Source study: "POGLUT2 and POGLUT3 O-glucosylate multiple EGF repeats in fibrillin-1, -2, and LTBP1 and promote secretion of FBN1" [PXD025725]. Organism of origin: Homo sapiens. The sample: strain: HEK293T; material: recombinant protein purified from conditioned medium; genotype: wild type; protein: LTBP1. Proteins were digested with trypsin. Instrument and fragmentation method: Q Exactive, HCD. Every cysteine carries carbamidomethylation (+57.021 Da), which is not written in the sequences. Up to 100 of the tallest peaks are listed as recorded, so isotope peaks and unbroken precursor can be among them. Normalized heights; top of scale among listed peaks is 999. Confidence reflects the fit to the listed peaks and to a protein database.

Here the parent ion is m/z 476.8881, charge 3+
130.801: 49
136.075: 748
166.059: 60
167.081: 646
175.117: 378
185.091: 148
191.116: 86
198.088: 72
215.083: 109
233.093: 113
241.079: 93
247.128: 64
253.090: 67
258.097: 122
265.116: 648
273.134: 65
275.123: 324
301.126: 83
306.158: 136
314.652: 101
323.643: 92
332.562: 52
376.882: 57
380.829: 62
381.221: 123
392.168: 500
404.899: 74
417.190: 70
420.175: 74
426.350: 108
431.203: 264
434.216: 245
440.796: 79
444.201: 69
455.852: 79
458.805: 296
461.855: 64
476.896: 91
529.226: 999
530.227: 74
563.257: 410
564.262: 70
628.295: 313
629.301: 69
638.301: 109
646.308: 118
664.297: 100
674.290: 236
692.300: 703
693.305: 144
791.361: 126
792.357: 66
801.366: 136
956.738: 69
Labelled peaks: 529.23 (y4), 136.08 (Imm-Y), 265.12 (y4^2), 392.17 (y3), 175.12 (y1), 275.12 (b2), 628.30 (y5), 431.20 (y10^3), 801.37 (b6), 791.36 (y6), 646.31 (y10^2), 638.30 (b5), 314.65 (y5^2), 301.13 (HY internal), 530.23 (y4 13C), 420.18 (b3-18), 629.30 (y5 13C), 792.36 (y6 13C), 273.13 (HY-28 internal), 247.13 (a2)
Peptide call: HHYSLYVHGCR
P(correct): 99%
Modifications: only the fixed ones
Precursor mass error: -6.4 ppm
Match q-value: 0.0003
Species: Homo sapiens
Stretches of unproven order: Y3-L5, G9-C10